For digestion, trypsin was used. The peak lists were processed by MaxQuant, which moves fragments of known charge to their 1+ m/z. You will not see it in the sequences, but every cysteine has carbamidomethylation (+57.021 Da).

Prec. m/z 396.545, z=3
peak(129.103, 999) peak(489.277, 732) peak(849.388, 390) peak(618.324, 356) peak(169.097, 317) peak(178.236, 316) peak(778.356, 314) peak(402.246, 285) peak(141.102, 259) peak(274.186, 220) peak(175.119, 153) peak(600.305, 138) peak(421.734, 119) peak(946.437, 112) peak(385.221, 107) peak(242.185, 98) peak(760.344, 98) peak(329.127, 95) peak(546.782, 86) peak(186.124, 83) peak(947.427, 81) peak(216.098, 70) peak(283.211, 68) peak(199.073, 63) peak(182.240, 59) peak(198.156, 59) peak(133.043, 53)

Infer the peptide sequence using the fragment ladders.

Neutral precursor mass: 1186.613 Da, from m/z 396.545 at charge 3+.

We read the y series from the C-terminus, starting from water plus a proton (19.018):
y1 175.119: +156.101 = R
y2 274.186: +99.067 = V
y3 402.246: +128.060 = Q
y4 489.277: +87.031 = S
y5 618.324: +129.047 = E
y6 778.356: +160.032 = C(+57.02)
y7 849.388: +71.032 = A
y8 946.437: +97.049 = P
Going from the last y ion to the whole peptide (MH+): 241.18 = a gap that may be K + L/I (this step gives no order)

Putting the steps together: [241.18]PACESQVR. This is not a full sequence.

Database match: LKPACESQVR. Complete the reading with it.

LK accounts for the 241.18 gap (calc. 241.179).
The whole peptide comes to 1186.613 Da, against 1186.613 measured.

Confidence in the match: 0.99
Ions assigned: 489.277 [y4], 849.388 [y7], 618.324 [y5], 169.097 [internal PA], 778.356 [y6], 402.246 [y3], 141.102 [internal PA-CO], 274.186 [y2], 175.119 [y1], 600.305 [y5-H2O], 946.437 [y8], 385.221 [y3-NH3], 242.185 [b2], 760.344 [y6-H2O], 329.127 [internal PAC], 216.098 [internal SQ], 133.043 [immonium C(cam)]